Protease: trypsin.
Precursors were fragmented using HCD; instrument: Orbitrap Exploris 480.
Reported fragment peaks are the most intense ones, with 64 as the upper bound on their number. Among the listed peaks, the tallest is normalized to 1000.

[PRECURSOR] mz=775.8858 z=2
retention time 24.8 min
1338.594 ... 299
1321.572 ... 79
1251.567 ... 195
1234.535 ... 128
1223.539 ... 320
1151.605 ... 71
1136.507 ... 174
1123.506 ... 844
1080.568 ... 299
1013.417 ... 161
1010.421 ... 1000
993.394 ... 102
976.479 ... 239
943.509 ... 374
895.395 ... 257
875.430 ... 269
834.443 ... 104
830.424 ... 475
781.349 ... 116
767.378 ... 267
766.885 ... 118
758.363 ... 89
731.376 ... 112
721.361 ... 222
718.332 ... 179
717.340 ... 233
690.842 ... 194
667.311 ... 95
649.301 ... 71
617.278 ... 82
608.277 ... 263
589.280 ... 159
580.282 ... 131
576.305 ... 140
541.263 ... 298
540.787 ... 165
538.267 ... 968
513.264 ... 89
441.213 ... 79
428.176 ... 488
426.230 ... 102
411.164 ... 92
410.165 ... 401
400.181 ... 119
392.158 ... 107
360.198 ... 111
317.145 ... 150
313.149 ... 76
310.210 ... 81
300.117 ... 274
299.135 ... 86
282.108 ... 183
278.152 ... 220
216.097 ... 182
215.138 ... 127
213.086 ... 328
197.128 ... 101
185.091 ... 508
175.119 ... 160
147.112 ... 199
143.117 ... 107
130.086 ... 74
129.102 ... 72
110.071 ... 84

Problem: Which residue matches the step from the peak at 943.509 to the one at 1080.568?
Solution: Subtraction gives 137.059, which matches the residue mass of histidine (H) (137.059).

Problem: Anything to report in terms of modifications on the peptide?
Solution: None to report.

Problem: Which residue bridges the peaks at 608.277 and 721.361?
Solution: The observed gap, 113.084, agrees with the residue mass of leucine or isoleucine (L/I), 113.084.

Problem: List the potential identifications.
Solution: AVNDAHLLQYNHR 90%

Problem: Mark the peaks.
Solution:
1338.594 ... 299 unassigned
1321.572 ... 79 unassigned
1251.567 ... 195 unassigned
1234.535 ... 128 unassigned
1223.539 ... 320 unassigned
1151.605 ... 71 y9
1136.507 ... 174 unassigned
1123.506 ... 844 unassigned
1080.568 ... 299 y8
1013.417 ... 161 unassigned
1010.421 ... 1000 unassigned
993.394 ... 102 unassigned
976.479 ... 239 unassigned
943.509 ... 374 y7
895.395 ... 257 unassigned
875.430 ... 269 unassigned
834.443 ... 104 b8
830.424 ... 475 y6
781.349 ... 116 unassigned
767.378 ... 267 p-NH3^2
766.885 ... 118 p-H2O^2
758.363 ... 89 unassigned
731.376 ... 112 y12-H2O^2
721.361 ... 222 b7
718.332 ... 179 unassigned
717.340 ... 233 y5
690.842 ... 194 y11^2
667.311 ... 95 unassigned
649.301 ... 71 unassigned
617.278 ... 82 unassigned
608.277 ... 263 b6
589.280 ... 159 y4
580.282 ... 131 a6
576.305 ... 140 y9^2
541.263 ... 298 unassigned
540.787 ... 165 y8^2
538.267 ... 968 unassigned
513.264 ... 89 unassigned
441.213 ... 79 unassigned
428.176 ... 488 unassigned
426.230 ... 102 unassigned
411.164 ... 92 unassigned
410.165 ... 401 unassigned
400.181 ... 119 b4
392.158 ... 107 unassigned
360.198 ... 111 unassigned
317.145 ... 150 unassigned
313.149 ... 76 unassigned
310.210 ... 81 unassigned
300.117 ... 274 unassigned
299.135 ... 86 unassigned
282.108 ... 183 unassigned
278.152 ... 220 unassigned
216.097 ... 182 unassigned
215.138 ... 127 unassigned
213.086 ... 328 unassigned
197.128 ... 101 unassigned
185.091 ... 508 unassigned
175.119 ... 160 y1
147.112 ... 199 unassigned
143.117 ... 107 a2
130.086 ... 74 unassigned
129.102 ... 72 unassigned
110.071 ... 84 Imm-H